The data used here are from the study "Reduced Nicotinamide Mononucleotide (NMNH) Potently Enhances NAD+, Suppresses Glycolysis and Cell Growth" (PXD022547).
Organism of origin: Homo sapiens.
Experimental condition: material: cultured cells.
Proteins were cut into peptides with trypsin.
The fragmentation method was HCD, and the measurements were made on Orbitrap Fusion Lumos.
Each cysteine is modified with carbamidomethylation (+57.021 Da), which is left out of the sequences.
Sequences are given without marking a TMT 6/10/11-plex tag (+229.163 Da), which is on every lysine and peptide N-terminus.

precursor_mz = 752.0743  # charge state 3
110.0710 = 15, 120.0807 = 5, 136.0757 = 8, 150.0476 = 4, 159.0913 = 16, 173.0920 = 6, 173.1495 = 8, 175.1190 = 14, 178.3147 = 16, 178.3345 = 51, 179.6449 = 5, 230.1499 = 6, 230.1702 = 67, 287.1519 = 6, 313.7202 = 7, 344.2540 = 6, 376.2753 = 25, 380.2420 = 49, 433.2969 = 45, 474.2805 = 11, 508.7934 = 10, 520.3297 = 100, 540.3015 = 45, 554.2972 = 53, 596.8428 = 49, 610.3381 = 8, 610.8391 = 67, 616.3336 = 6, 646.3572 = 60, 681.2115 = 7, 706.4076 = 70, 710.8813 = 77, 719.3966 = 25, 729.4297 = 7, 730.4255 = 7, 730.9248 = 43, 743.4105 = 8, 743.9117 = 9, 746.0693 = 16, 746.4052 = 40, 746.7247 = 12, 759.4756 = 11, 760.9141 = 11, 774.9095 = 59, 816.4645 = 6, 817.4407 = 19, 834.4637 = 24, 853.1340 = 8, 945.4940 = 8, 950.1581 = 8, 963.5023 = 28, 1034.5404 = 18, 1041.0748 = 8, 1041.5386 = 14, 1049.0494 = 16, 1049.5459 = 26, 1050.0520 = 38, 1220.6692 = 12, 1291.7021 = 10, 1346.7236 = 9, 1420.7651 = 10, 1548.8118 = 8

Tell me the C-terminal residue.
Lysine (K)

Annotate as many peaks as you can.
376.2753	y1
433.2969	y2
520.3297	y3
706.4076	y4
834.4637	y5
963.5023	y6
1034.5404	y7
759.4756	b3
380.2420	b3²⁺
474.2805	b5²⁺
554.2972	b6²⁺
1220.6692	b7
610.8391	b7²⁺
1291.7021	b8
646.3572	b8²⁺
710.8813	b9²⁺
1548.8118	b10
774.9095	b10²⁺
816.4645	y5-H2O
817.4407	y5-NH3
945.4940	y6-H2O
313.7202	b2-H2O²⁺
746.0693	p-H2O³⁺
746.4052	p-NH3³⁺
159.0913	immonium W
230.1702	intact tag

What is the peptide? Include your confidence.
GKDTSCLAEQWSGK
Probability: 0.99

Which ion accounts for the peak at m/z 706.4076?
The peak at m/z 706.4076 is assigned to y4, which represents the last 4 residues (WSGK), charge 1+.

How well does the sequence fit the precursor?
-0.9 ppm, based on a calculated m/z of 752.0750.

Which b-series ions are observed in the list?
b3, b5, b6, b7, b8, b9 and b10.

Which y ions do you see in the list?
y1, y2, y3, y4, y5, y6 and y7.